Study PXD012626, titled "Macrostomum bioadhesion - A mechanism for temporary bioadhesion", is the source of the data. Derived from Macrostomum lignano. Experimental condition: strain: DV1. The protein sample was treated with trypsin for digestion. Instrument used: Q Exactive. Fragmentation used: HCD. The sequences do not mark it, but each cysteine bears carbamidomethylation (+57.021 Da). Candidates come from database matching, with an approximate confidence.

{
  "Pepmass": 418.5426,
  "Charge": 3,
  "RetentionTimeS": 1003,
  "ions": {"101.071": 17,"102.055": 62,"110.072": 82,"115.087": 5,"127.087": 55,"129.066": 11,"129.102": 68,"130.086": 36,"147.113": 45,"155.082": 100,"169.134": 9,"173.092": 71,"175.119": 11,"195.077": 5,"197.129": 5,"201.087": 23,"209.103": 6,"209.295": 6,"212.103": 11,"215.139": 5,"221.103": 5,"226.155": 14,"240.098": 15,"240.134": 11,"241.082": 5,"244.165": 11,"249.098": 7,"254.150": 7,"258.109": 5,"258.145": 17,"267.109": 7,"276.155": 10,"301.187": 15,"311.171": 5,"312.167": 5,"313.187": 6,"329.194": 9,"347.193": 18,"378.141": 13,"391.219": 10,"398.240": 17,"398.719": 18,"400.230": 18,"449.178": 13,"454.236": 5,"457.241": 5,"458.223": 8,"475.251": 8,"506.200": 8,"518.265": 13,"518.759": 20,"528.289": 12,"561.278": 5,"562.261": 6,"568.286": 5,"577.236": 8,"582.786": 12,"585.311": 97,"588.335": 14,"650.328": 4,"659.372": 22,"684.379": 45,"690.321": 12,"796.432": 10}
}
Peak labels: 147.113 is y1 +K, 276.155 is y2 +E, 347.193 is y3 +A, 475.251 is y4 +Q, 588.335 is y5 +L, 659.372 is y6 +A, 796.432 is y7 +H, 398.719 is y7 2+, 201.087 is b2 +AE, 129.102 is y1-H2O, 130.086 is y1-NH3, 258.145 is y2-H2O, 457.241 is y4-H2O, 458.223 is y4-NH3, 454.236 is y8-H2O 2+, 518.265 is y9-H2O 2+, 518.759 is y9-NH3 2+, 582.786 is y10-H2O 2+, 577.236 is b5-H2O, 173.092 is a2, 313.187 is internal ALQ, 101.071 is Q immonium, 102.055 is E immonium, 110.072 is H immonium
Interpretation: AEQEHALQAEK (prob. 99%)
Elemental formula: C52H84N16O20
Backbone bonds with an ion: 8 of 10
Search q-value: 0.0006
Precursor neutral mass: 1252.606 Da
Residues whose order the peaks leave open: A1-E2, Q3-E4